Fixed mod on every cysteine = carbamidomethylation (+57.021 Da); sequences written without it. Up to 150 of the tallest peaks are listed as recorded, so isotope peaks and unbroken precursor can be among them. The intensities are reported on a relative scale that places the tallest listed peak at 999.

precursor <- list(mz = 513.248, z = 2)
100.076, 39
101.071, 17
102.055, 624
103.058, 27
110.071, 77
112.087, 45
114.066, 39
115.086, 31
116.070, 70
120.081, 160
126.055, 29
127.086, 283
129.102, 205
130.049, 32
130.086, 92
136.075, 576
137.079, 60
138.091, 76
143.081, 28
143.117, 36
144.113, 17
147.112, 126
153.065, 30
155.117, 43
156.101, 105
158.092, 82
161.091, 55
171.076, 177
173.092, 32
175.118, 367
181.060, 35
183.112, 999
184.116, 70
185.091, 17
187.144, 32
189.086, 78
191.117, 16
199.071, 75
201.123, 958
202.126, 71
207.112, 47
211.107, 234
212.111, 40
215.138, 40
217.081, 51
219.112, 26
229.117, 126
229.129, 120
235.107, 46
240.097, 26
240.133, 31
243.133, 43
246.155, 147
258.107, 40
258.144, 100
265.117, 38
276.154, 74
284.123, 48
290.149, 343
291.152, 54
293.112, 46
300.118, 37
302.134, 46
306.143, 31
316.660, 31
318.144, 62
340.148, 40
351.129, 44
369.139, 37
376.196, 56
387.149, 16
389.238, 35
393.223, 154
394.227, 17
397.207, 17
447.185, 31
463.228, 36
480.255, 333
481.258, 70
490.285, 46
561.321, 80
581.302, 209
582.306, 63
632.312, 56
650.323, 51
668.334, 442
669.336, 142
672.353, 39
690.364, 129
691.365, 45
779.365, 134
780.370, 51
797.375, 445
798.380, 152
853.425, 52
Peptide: EVESTSFAR, probability 0.99
Mods: none
Share of listed intensity explained: 55%
Bond coverage: 7 of 8
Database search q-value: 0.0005
Protein: Protein AMBP (Ambp, Q64240)
Precursor neutral mass: 1024.481 Da
Order not fixed by the main ion series: E1-V2
Identified fragments:
ion	m/z
a1	102.055
a1 M+1	103.058
imm. R-NH3	112.087
imm. F	120.081
y1-NH3	158.092
internal ST-CO	161.091
internal ST-H2O	171.076
y1	175.118
internal ST	189.086
internal FA-CO	191.117
internal ES-H2O	199.071
a2	201.123
a2 M+1	202.126
internal SF-CO	207.112
b2-H2O	211.107
b2-H2O M+1	212.111
internal ES	217.081
internal FA	219.112
b2	229.117
y2-NH3	229.129
internal SF	235.107
y2	246.155
internal SFA	306.143
b3-H2O	340.148
y3-NH3	376.196
y3	393.223
y3 M+1	394.227
y4-NH3	463.228
y4	480.255
y4 M+1	481.258
y5	581.302
y5 M+1	582.306
y6-H2O	650.323
y6	668.334
y6 M+1	669.336
y7-H2O	779.365
y7-H2O M+1	780.370
y7	797.375
y7 M+1	798.380

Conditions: The origin of the sample is Rattus norvegicus. The sample: method: nanoLC-MS/MS, data-dependent acquisition, label-free. Digestion: trypsin.